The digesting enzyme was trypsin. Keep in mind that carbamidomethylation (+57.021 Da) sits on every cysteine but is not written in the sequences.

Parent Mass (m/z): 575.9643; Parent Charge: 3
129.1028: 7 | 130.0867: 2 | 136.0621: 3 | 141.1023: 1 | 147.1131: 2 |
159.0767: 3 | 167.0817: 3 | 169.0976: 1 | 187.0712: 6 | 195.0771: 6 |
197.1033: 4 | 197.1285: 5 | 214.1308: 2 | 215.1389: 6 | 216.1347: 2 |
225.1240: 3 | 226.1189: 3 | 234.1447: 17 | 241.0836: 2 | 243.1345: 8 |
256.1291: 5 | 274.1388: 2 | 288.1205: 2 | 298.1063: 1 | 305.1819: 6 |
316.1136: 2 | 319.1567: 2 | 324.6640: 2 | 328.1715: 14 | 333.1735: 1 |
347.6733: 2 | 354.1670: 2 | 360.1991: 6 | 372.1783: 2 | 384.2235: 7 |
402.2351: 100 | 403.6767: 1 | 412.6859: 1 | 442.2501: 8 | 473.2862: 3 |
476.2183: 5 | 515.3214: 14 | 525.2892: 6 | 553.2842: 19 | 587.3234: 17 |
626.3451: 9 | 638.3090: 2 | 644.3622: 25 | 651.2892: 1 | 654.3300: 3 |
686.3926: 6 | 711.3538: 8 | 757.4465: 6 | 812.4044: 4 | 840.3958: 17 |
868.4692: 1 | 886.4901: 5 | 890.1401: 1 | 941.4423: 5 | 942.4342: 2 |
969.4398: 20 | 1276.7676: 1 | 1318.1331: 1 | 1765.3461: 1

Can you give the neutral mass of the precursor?
1724.871 Da; that is (m/z − 1.00728) times 3.

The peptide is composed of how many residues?
Number of residues: 16.

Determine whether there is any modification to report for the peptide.
None.

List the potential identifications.
#1 GRNPQTGEEIEIPASK (prob. 99%)

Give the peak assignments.
129.10  y1-H2O
130.09  y1-NH3
141.10  internal PA-CO
147.11  y1
159.08  internal TG
169.10  internal PA
187.07  internal GE
197.10  b2-NH3
214.13  b2
215.14  internal EI-CO
216.13  y2-H2O
225.12  internal EI-H2O
226.12  internal PQ
234.14  y2
243.13  internal EI
256.13  internal PAS
288.12  internal TGE
298.11  internal GEE-H2O
305.18  y3
316.11  internal GEE
319.16  b6-NH3 2+
328.17  b3
354.17  internal EEI-H2O
372.18  internal EEI
384.22  y4-H2O
402.24  y4
476.22  b9-H2O 2+
515.32  y5
525.29  a5
553.28  b5
626.35  y6-H2O
644.36  y6
654.33  b6
711.35  b7
757.45  y7
812.40  a8
840.40  b8
886.49  y8
941.44  a9
969.44  b9

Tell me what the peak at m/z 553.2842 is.
m/z 553.2842 is due to b5, that is, the first 5 residues (GRNPQ), charge 1+.